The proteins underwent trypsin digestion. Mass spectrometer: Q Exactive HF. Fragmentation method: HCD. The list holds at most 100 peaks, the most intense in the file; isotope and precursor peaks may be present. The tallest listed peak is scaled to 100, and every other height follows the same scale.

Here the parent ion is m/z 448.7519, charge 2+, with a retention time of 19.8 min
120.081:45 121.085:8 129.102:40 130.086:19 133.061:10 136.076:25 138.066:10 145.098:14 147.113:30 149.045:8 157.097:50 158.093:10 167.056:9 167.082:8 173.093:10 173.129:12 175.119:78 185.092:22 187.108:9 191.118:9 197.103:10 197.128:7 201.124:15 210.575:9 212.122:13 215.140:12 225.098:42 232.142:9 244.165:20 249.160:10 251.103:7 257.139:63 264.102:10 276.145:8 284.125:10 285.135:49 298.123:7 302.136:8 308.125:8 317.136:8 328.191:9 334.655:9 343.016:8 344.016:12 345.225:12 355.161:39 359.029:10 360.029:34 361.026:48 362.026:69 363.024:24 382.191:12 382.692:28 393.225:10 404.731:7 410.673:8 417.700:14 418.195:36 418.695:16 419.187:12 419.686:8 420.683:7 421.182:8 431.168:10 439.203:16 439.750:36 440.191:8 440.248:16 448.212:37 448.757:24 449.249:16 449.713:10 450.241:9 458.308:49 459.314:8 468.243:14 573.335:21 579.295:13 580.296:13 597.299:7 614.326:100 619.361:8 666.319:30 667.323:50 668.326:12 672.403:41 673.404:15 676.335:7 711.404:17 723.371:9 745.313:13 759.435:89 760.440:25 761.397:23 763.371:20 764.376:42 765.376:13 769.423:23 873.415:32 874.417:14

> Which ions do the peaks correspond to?
175.119 y1, 232.142 y2, 345.225 y3, 458.308 y4, 573.335 y5, 672.403 y6, 759.435 y7, 225.098 b2, 158.093 y1-NH3, 328.191 y6-NH3 2+, 421.182 b4-H2O, 197.103 a2, 439.750 prec-H2O 2+, 284.125 int. SVD-H2O, 302.136 int. SVD, 440.248 prec-H2O 2+ M+1, 459.314 y4 M+1, 673.404 y6 M+1, 760.440 y7 M+1

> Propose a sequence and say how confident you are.
1. HSVDLIGR, probability 99%

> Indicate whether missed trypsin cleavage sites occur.
No missed cleavages.

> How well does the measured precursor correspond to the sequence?
The m/z should be 448.7511 in theory, so the error is +1.9 ppm.

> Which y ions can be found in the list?
y1, y2, y3, y4, y5, y6 and y7.